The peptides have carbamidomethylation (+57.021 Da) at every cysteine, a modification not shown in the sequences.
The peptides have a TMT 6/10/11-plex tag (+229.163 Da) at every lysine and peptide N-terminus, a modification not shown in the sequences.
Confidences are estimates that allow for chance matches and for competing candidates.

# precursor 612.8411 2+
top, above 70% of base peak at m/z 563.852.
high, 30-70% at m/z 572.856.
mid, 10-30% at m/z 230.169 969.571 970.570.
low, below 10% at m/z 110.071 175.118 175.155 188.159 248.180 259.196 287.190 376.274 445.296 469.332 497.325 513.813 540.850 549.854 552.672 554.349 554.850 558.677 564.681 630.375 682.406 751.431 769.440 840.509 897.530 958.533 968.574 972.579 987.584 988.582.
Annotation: {"cleaved tag": 230.169, "a1": 259.196, "b1": 287.190, "y1": 376.274, "y2-98": 445.296, "a3": 469.332, "b3": 497.325, "b4": 554.349, "precursor-98^2": 563.852, "y5-98": 630.375, "b6": 682.406, "b7-98": 751.431, "y7-98": 840.509}
Leading candidate: GPIGGAS[Phospho]K
Match probability: 99%
Mods: phosphorylation on S7
Formula: C45[13C]8H92N11[15N]2O17P
Calculated mass: 1223.6681 Da
Precursor mass error: -0.4 ppm
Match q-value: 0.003
Protein's organism: Chlamydomonas reinhardtii
Neutral mass: 1223.668 Da
Stretches of unproven order: P2-I3, G5-A6

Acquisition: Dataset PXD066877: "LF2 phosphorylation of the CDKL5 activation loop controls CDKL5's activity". In terms of species, the sample is from Chlamydomonas reinhardtii. Sample conditions: method: TMT 6-plex, Q Exactive Plus. The protease here was trypsin. Fragmentation method: HCD.